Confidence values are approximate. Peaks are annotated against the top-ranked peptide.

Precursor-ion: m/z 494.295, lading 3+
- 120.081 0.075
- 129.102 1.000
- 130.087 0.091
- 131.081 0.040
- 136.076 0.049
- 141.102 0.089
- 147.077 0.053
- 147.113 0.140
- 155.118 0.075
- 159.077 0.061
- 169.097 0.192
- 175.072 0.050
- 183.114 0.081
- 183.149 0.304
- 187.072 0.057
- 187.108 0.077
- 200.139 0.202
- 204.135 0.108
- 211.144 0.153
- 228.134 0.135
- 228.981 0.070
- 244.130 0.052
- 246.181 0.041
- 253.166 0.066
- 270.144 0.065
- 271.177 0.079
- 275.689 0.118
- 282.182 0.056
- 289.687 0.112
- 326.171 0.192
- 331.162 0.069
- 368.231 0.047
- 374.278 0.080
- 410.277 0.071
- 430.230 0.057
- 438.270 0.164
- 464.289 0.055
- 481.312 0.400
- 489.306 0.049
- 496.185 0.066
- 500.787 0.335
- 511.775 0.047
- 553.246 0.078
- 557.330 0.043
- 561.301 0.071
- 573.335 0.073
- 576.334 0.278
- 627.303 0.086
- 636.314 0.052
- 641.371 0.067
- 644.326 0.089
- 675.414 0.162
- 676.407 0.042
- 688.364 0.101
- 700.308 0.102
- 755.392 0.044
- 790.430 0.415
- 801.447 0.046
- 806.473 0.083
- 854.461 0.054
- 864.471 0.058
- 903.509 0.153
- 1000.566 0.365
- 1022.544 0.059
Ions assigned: 129.10 is y1-H2O; 130.09 is y1-NH3; 141.10 is AP-CO internal; 147.11 is y1; 169.10 is AP internal; 183.11 is b2-NH3; 183.15 is PL-CO internal; 187.11 is VS internal; 200.14 is b2; 211.14 is PL internal; 244.13 is DK internal; 246.18 is y2; 253.17 is b3-H2O; 271.18 is b3; 282.18 is APL internal; 289.69 is b6++; 326.17 is PLD internal; 331.16 is SDK internal; 368.23 is b4; 374.28 is y3; 410.28 is KAPL internal; 430.23 is VSDK internal; 464.29 is b5-NH3; 481.31 is b5; 489.31 is y4; 500.79 is y9++; 557.33 is y10++; 576.33 is y5; 627.30 is PLDVSD internal; 641.37 is y12++; 790.43 is y7; 806.47 is b8; 903.51 is y8; 1000.57 is y9
Putative peptide: AKAPLPLDVSDKVK
Confidence: firm
Close rivals: nothing close
PTMs: none
Elemental formula: C67H117N17O20
Monoisotopic mass: 1479.8661 Da
Matched intensity: 71%
Measured neutral mass: 1479.863 Da
Residues whose order the peaks leave open: A1-K2

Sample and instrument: Experimental condition: organism: Metallosphaera javensis and Candidatus Micrarchaeota ARM-1; material: whole cells; treatment: co-culture with symbiont ARM-1. Digestion enzyme: trypsin. Fragment spectra were generated by HCD and measured on Orbitrap Exploris 480.